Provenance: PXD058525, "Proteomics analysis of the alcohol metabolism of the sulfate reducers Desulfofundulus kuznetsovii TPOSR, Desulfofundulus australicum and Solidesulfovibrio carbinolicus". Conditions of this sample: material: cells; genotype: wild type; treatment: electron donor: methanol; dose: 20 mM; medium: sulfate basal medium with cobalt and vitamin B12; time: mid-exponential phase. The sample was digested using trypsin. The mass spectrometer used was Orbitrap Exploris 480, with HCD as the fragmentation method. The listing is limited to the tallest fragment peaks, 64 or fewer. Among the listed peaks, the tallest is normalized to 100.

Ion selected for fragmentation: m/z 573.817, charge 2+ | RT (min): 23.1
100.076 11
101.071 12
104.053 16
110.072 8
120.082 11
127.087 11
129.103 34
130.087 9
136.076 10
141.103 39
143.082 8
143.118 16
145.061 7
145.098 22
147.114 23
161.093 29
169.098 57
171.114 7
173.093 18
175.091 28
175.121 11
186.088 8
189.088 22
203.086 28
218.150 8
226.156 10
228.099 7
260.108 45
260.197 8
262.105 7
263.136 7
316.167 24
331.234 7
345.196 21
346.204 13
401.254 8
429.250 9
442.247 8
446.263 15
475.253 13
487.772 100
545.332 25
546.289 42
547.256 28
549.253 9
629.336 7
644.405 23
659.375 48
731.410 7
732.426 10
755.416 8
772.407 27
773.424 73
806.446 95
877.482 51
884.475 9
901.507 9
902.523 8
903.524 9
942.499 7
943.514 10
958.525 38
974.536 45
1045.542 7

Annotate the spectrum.
147.11 = y1 | 218.15 = y2 | 475.25 = y4 | 546.29 = y5 | 659.38 = y6 | 806.45 = y7 | 877.48 = y8 | 974.54 = y9 | 487.77 = y9++ | 173.09 = b2 | 129.10 = y1-H2O | 130.09 = y1-NH3 | 145.10 = a2 | 316.17 = internal PAF | 429.25 = internal PAFL | 629.34 = internal PAFLAE | 101.07 = Imm-Q | 120.08 = Imm-F

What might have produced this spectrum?
ATPAFLAEQAK [99%]

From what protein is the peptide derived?
Glycosyl hydrolase (C3Y92_16255, A0A4P6I427, Solidesulfovibrio carbinolicus), residues 238 to 248.

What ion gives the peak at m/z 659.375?
The ion y6 gives the peak at m/z 659.375; it corresponds to the last 6 residues (LAEQAK), charge 1+.

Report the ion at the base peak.
The identity of the m/z 487.772 peak is y9++: the last 9 residues (PAFLAEQAK), charge 2+.